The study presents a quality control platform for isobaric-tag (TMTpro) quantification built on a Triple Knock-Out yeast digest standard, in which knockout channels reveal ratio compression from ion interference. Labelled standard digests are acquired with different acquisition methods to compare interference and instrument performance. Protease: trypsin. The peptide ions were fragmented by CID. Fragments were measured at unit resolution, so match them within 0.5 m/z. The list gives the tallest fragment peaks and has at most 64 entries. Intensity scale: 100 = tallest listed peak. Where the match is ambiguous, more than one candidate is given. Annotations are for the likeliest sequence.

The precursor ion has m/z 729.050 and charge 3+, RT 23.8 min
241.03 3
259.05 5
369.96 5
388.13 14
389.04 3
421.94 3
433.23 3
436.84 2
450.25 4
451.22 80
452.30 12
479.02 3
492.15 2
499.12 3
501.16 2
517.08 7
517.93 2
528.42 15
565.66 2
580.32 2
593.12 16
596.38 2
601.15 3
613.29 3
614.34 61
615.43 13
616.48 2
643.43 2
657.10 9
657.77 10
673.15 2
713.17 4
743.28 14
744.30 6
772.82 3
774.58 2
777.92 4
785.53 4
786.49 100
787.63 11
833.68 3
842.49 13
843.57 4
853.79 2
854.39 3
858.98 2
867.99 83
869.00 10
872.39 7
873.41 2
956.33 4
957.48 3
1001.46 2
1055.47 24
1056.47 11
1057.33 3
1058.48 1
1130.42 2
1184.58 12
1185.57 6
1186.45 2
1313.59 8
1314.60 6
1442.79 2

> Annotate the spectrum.
451.22 is y1+ +K[+304.2054], 614.34 is y2+ +Y, 872.39 is y4+ +EE, 1001.46 is y5+ +E, 501.16 is y5++, 1130.42 is y6+ +E, 565.66 is y6++, 580.32 is b2+ +[+304.2054]-QF, 842.49 is b4+ +YV, 956.33 is b5+ +N, 1055.47 is b6+ +V, 528.42 is b6++, 1184.58 is b7+ +E, 593.12 is b7++, 1313.59 is b8+ +E, 657.77 is b8++, 786.49 is b10++ +EE, 867.99 is b11++ +Y, 854.39 is y4-H2O+, 743.28 is y3+ or b3+, 452.30 is y1+ 13C, 843.57 is b4+ 13C, 873.41 is y4+ 13C, 957.48 is b5+ 13C, 1056.47 is b6+ 13C, 1185.57 is b7+ 13C, 1314.60 is b8+ 13C

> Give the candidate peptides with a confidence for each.
* [+304.2054]-QFYVNVEEEEYK[+304.2054] (0.99)

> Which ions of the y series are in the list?
y1, y2, y4, y5 and y6.

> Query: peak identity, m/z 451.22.
For m/z 451.22, the assignment is y1+: the last residue (K), charge 1+.

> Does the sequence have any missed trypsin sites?
Zero.